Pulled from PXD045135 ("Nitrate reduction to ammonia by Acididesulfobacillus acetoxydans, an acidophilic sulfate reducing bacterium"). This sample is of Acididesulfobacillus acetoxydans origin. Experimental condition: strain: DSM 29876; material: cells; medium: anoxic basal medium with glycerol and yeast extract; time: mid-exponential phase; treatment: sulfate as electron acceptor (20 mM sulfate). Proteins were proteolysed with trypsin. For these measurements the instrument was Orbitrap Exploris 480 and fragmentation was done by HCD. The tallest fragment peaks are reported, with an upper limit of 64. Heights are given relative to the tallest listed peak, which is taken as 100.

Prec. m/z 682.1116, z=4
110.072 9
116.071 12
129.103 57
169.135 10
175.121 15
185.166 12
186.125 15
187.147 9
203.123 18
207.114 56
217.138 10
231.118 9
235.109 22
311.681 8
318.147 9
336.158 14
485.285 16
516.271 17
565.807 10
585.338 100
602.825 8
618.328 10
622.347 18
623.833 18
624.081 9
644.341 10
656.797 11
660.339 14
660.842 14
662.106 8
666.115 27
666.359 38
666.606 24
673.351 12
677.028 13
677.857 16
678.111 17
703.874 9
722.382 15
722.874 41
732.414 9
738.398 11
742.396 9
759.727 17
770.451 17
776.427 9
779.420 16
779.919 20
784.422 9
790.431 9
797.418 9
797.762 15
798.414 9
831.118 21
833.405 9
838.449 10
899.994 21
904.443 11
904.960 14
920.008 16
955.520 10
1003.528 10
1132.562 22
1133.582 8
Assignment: SFTIKNVKDGNDYIVNM[+15.9949]GKPEIAR 99%
Calculated mass: 2724.3905 Da | Error: +9.8 ppm | Cleavages seen: 13 of 23 | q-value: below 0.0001 | Residues the ladder does not order: S1-F2, K5-K8, D9-N11, G18-K19, P20-A23
Peak labels: 175.12 y1; 585.34 y5; 770.45 y7; 516.27 y9²⁺; 565.81 y10²⁺; 622.35 y11²⁺; 703.87 y12²⁺; 904.44 y16²⁺; 759.73 y20³⁺; 797.42 y21³⁺; 831.12 y22³⁺; 235.11 b2; 336.16 b3; 602.83 b11²⁺; 660.34 b12²⁺; 798.41 b14²⁺; 904.96 b16²⁺; 318.15 b3-H2O; 207.11 a2; 677.86 prec-NH3⁴⁺; 660.84 b12²⁺ iso1; 678.11 prec-NH3⁴⁺ iso1